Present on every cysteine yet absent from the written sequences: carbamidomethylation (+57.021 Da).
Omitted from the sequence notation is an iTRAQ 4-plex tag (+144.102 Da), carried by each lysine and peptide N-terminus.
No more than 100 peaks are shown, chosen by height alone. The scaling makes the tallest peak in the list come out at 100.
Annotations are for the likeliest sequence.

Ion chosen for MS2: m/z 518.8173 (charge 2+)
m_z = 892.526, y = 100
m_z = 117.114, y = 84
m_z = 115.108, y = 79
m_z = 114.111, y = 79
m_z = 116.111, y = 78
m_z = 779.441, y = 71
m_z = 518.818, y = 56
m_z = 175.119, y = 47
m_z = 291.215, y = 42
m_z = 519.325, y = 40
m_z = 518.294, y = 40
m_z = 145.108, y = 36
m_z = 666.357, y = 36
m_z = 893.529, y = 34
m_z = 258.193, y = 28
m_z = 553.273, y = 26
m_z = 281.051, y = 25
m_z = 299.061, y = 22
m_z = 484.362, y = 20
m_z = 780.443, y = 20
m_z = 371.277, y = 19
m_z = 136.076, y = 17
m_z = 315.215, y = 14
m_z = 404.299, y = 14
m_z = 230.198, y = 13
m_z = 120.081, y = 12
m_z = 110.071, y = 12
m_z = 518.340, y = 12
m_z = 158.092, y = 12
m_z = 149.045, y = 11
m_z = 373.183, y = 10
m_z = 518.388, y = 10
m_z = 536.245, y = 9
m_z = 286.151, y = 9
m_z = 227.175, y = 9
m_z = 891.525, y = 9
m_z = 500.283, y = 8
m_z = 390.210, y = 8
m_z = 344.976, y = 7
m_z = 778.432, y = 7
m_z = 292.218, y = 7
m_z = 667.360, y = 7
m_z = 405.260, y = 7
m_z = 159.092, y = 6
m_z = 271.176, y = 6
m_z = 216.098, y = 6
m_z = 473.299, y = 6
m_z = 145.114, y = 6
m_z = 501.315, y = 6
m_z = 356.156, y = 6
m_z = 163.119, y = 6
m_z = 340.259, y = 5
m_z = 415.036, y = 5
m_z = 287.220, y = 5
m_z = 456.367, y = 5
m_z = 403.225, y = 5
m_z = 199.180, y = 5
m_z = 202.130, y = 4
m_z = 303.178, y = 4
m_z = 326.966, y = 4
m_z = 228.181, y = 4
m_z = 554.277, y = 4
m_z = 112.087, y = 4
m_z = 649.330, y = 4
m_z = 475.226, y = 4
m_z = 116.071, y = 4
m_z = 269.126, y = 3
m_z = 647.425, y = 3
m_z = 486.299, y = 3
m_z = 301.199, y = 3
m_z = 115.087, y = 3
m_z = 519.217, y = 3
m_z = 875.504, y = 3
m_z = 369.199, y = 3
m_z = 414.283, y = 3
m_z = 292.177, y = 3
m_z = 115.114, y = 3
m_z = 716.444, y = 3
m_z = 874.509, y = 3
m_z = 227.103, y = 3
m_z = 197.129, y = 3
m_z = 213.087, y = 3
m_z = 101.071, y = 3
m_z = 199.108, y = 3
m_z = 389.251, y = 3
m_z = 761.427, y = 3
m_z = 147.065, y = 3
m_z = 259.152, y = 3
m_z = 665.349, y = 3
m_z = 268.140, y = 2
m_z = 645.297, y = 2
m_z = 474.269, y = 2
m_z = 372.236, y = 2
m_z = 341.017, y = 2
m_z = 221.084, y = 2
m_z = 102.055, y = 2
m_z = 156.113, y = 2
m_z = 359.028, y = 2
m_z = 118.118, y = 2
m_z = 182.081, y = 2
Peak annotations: 175.119: y1 +R; 303.178: y2 +Q; 390.210: y3 +S; 553.273: y4 +Y; 666.357: y5 +L; 779.441: y6 +L; 258.193: b1 +L; 371.277: b2 +L; 484.362: b3 +L; 647.425: b4 +Y; 158.092: y1-NH3; 286.151: y2-NH3; 373.183: y3-NH3; 536.245: y4-NH3; 649.330: y5-NH3; 761.427: y6-H2O; 716.444: b5-H2O; 230.198: a1; 456.367: a3; 518.818: parent++; 199.180: LL-CO internal; 216.098: SQ internal; 227.175: LL internal; 101.071: immonium Q; 112.087: immonium R-NH3; 136.076: immonium Y; 145.108: intact tag; 114.111: reporter ion; 115.108: reporter ion; 115.114: reporter ion; 116.111: reporter ion; 117.114: reporter ion; 118.118: reporter ion M+1; 554.277: y4 M+1; 667.360: y5 M+1; 780.443: y6 M+1
Peptide matches:
- LLLYSQR (prob. 99%)
Mods: only the fixed ones
Calculated mass: 1035.6199 Da
Error: +0.2 ppm
Intensity explained: 58%
From protein: Phospholipid-transporting ATPase ABCA1 (Abca1, P41233)
Position in protein: 112-118

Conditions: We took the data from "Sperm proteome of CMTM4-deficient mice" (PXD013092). Sample: Mus musculus. Experimental condition: material: sperm; itraq mix: Cmtm4 knockout and wild type. Enzymatic digestion was performed using trypsin. Instrument: Q Exactive.